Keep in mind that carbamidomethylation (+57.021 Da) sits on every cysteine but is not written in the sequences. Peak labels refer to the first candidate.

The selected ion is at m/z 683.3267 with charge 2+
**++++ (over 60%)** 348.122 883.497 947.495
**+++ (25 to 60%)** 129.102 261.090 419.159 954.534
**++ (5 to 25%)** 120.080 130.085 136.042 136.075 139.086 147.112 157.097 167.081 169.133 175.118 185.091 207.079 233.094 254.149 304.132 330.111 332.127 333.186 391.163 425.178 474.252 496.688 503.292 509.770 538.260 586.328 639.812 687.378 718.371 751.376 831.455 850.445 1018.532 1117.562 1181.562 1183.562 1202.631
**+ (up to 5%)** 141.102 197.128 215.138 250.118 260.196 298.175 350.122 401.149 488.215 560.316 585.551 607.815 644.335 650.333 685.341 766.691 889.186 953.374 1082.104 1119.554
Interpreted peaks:
| m/z | ion |
|---|---|
| 175.118 | y1 |
| 333.186 | y3 |
| 503.292 | y5 |
| 650.333 | y6 |
| 751.376 | y7 |
| 850.445 | y8 |
| 947.495 | y9 |
| 474.252 | y9²⁺ |
| 1018.532 | y10 |
| 509.770 | y10²⁺ |
| 1181.562 | y11 |
| 639.812 | y12²⁺ |
| 185.091 | b2 |
| 348.122 | b3 |
| 419.159 | b4 |
| 586.328 | y6-CH4SO |
| 687.378 | y7-CH4SO |
| 883.497 | y9-CH4SO |
| 954.534 | y10-CH4SO |
| 1117.562 | y11-CH4SO |
| 607.815 | y12-CH4SO²⁺ |
| 167.081 | b2-H2O |
| 330.111 | b3-H2O |
| 401.149 | b4-H2O |
| 157.097 | a2 |
| 391.163 | a4 |
| 169.133 | int(PV-CO) |
| 197.128 | int(PV) |
| 233.094 | int(PM[Dioxidation]-CO) |
| 261.090 | int(PM[Dioxidation]) |
| 298.175 | int(PVT) |
| 332.127 | int(PM[Dioxidation]A) |
Match: SPM[Dioxidation]APVTM[Oxidation]GLASR
Estimated confidence: 0.90
Other candidates: n/a
Chemical formula: C55H96N16O20S2
Monoisotopic mass: 1364.6428 Da
Matched intensity: 74%
Measured neutral mass: 1364.639 Da
Residues the ladder does not order: G9-L10, A11-S12

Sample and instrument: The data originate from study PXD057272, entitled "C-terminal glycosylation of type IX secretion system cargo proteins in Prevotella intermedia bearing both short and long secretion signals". Species: Prevotella intermedia ATCC 25611 = DSM 20706. The sample: strain: ATCC 25611; medium: brain-heart infusion and tryptic soy broth with hemin, vitamin K and cysteine; time: 24 h growth. The digesting enzyme was trypsin. The experiment used Orbitrap Fusion Lumos as its mass spectrometer.